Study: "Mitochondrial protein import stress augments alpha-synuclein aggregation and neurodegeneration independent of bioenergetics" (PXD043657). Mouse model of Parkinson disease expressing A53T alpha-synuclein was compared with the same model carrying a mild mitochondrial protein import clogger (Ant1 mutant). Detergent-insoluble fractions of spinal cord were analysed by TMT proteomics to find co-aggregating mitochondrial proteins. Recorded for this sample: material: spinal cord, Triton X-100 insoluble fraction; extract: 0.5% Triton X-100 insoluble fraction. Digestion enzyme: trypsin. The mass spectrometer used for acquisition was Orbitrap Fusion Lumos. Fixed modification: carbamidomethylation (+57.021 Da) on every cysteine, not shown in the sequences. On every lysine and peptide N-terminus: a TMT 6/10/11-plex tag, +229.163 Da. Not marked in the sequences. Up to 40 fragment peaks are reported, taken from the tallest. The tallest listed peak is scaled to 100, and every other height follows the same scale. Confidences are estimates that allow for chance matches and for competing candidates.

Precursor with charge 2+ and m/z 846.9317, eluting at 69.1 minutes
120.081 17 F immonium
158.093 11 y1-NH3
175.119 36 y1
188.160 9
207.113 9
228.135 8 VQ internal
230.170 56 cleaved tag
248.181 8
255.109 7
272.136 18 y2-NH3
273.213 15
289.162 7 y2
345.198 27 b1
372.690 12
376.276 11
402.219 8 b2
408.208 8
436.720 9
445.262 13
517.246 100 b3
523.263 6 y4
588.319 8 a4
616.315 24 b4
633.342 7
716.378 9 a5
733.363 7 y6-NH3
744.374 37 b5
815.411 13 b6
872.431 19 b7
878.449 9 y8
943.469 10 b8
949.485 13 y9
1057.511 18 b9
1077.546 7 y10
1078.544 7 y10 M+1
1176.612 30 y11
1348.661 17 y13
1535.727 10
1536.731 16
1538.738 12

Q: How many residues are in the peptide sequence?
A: It contains 14 residues.

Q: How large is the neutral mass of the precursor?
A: 1691.849 Da, i.e. (m/z − 1.00728) × 2.

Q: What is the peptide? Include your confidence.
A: DGDVQAGANLSFNR, 99%

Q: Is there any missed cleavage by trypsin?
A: No missed sites.